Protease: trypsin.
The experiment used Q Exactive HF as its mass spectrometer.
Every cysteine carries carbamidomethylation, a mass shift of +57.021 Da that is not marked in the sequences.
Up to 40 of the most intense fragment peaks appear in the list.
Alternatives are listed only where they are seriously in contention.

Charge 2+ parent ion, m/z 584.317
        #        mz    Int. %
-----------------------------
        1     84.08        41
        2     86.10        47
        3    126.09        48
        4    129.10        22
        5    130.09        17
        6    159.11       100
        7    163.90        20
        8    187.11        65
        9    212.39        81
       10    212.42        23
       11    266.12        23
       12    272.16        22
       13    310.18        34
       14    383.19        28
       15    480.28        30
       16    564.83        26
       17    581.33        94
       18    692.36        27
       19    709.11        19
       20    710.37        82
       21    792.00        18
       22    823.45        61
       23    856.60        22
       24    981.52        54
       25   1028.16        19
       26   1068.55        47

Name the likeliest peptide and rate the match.
1) VSGTLETK(ac)YK (99%)

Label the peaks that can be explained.
159.11 = a2 | 581.33 = y4 | 710.37 = y5 | 187.11 = b2 | 823.45 = y6 | 981.52 = y8 | 126.09 = imm. K(ac)-NH3 | 1068.55 = y9 | 86.10 = imm. L/I | 84.08 = imm. K-NH3 | 310.18 = y2 | 480.28 = y3 | 692.36 = y5-H2O | 129.10 = y1-H2O | 272.16 = internal-TK(ac) | 130.09 = y1-NH3

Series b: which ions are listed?
b2.

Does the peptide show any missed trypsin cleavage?
There are none.